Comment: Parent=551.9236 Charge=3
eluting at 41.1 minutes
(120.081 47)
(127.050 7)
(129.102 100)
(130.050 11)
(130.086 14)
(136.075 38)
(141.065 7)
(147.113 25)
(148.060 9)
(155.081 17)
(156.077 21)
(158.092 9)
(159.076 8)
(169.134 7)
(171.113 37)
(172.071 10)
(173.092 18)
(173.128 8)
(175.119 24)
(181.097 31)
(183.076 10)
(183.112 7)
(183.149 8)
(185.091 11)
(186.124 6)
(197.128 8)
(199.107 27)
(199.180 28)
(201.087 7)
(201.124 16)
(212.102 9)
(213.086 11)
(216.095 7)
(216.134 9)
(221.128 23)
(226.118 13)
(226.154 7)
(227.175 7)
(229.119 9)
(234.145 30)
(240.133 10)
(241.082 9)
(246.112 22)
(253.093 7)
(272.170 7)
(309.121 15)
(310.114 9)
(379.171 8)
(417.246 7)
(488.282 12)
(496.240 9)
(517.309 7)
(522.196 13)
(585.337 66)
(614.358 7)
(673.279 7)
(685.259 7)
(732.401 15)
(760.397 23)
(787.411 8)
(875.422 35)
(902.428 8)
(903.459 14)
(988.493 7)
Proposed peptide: PTFPDGHDYKFDSK, fairly confident, 90%
Chemical formula: C76H104N18O24; Error: +1.1 ppm; Share of listed intensity explained: 39%; Measured neutral mass: 1652.749 Da; Peptide ends: one end was not made by the enzyme; Order not fixed by the main ion series: P1-T2, F3-H7, D8-K10, F11-D12
Fragment ions:
- Imm-F, 120.081
- y(1)-H2O, 129.102
- y(1)-NH3, 130.086
- Imm-Y, 136.075
- y(1), 147.113
- a(2), 171.113
- b(2)-H2O, 181.097
- b(2), 199.107
- y(2)-H2O, 216.134
- y(2), 234.145
- internal-DGH, 310.114
- y(4), 496.240
- internal-PDGHD, 522.196
- internal-PDGHDY, 685.259
- y(7), 902.428

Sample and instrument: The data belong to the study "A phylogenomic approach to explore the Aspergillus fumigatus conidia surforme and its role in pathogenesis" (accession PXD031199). Conditions of this sample: material: conidial surface peptides (trypsin shaving); medium: potato dextrose agar. The digest was prepared with trypsin. Recorded on Q Exactive HF.